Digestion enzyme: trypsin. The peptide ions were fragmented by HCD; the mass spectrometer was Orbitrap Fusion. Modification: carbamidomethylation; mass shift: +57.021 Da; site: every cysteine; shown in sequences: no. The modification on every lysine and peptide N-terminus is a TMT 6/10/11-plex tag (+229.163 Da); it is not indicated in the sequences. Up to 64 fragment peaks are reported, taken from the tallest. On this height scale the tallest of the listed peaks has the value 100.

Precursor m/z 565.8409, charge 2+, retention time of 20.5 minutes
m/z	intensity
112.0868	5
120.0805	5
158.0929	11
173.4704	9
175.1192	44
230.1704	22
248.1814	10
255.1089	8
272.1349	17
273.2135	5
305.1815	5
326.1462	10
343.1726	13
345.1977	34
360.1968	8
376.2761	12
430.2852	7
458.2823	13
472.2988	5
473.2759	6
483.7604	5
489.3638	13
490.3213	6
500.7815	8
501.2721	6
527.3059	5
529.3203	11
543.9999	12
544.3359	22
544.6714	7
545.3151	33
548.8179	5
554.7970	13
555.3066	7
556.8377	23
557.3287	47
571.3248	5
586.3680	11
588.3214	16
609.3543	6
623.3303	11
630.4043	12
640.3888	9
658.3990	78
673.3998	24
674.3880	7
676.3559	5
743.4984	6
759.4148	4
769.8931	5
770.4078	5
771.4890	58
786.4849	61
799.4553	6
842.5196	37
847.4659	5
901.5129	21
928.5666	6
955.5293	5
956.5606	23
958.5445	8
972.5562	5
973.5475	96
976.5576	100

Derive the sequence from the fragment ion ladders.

The precursor sits at m/z 565.8409 with charge 2+, so the neutral mass is 1129.667 Da.

Start at 19.018 (water plus a proton) and follow the y series from the C-terminus:
y1 175.1192: +156.1014 = R
y3 360.1968: +185.0776 = a gap, perhaps A + N, or G + Q
y5 586.3680: +226.1712 = a mass that would fit L/I + L/I
y6 673.3998: +87.0318 = S
y7 786.4849: +113.0851 = L/I
The whole peptide (MH+) lies 344.19 above the last y ion, matching D with the terminal +229.16

b series (read from the N-terminus; start 1.007, a proton):
b1 345.1977: +344.1904 = D with the terminal +229.16
b2 458.2823: +113.0846 = L/I
b3 545.3151: +87.0328 = S
b4 658.3990: +113.0839 = L/I
b5 771.4890: +113.0900 = L/I
b6 842.5196: +71.0306 = A
b7 956.5606: +114.0410 = N
Remaining mass between the last b ion and MH+ - H2O: 156.10 = R

The spectrum is assigned to DLSLIANR, calculated mass 1129.666 Da. The steps do not tell L from I, so the letters chosen there are not shown by the ladders.

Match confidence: high, 99%
Peak annotations: y1 = 175.12, y3 = 360.20, y5 = 586.37, y6 = 673.40, y7 = 786.48, b1 = 345.20, b2 = 458.28, b3 = 545.32, b4 = 658.40, b5 = 771.49, b6 = 842.52, b7 = 956.56, y1-NH3 = 158.09, y2-NH3 = 272.13, y3-NH3 = 343.17, b3-H2O = 527.31, b4-H2O = 640.39, a2 = 430.29, a4 = 630.40, a7 = 928.57, p-H2O^2 = 556.84, p-NH3^2 = 557.33, immonium R-NH3 = 112.09, tag ion = 230.17